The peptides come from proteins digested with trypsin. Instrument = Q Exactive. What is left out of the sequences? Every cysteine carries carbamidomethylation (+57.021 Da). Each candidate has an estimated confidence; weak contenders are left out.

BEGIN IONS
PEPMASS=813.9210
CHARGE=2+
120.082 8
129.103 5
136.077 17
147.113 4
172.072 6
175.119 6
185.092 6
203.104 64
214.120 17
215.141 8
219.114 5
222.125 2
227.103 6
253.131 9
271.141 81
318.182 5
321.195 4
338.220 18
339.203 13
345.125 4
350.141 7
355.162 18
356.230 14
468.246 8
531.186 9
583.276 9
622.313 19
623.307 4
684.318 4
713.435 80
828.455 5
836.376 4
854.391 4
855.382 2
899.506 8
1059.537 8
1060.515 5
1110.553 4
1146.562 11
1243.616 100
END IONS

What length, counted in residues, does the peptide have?
Length: 15 residues.

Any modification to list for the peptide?
None.

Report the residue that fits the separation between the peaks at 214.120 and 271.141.
The peaks are 57.021 apart, matching glycine (G) with residue mass 57.021.

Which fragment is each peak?
175.119 = y1+ +R | 713.435 = y6+ | 828.455 = y7+ +D | 899.506 = y8+ +A | 1059.537 = y9+ +C | 1146.562 = y10+ +S | 1243.616 = y11+ +P | 622.313 = y11++ | 214.120 = b2+ +VN | 271.141 = b3+ +G | 253.131 = b3-H2O+ | 172.072 = int. NG | 185.092 = int. PS | 215.141 = int. LT | 345.125 = int. PSC | 531.186 = int. PSCAD

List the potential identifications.
VNGIPSCADPNLLTR - secure

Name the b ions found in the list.
b2 and b3.